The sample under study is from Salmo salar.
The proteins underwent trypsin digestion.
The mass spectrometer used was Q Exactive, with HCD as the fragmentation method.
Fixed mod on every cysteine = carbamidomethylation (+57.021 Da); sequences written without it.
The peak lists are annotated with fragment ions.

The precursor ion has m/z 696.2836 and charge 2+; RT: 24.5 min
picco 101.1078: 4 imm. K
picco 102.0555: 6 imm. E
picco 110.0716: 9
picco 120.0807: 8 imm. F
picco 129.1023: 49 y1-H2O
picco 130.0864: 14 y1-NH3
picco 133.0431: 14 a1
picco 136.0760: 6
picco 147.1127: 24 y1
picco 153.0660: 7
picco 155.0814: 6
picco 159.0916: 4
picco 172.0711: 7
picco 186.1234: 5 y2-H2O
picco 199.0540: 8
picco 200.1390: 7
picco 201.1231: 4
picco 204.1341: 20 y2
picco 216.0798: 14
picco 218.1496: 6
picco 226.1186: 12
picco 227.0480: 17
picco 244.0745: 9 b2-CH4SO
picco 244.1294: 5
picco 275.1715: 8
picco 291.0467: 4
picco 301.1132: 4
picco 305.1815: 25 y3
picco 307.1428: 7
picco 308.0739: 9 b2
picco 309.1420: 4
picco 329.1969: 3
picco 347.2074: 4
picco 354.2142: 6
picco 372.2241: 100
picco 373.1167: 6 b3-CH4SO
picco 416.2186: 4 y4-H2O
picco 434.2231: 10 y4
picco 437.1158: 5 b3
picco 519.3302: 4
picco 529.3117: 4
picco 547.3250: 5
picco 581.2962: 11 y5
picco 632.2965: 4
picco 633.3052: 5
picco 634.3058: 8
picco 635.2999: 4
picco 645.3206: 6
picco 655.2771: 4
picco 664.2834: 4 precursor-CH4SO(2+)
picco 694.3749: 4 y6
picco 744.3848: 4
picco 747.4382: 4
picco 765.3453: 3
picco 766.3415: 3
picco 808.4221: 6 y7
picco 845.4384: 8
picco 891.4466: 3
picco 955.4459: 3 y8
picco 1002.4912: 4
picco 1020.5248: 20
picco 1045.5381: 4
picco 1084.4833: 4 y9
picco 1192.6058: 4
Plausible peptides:
1. CM[Oxidation]EM[Oxidation]NLFETGK - 0.99
PTMs: oxidation on M2 and oxidation on M4; Mass error: -2.9 ppm; Explained intensity: 41%; Backbone bonds with an ion: 9 of 10; From protein: Lectin (LOC106597314, A0A1S3QVR5); Species: Salmo salar; Observed mass: 1390.553 Da
Probably co-isolated: KAFSLTVTGDPGAK [z=2] - b2 200.14, y2 218.15, y3 275.17, b3 347.21, y4 372.22, b5 547.33, y7 645.32, y8 744.38, b7 747.44, y9 845.44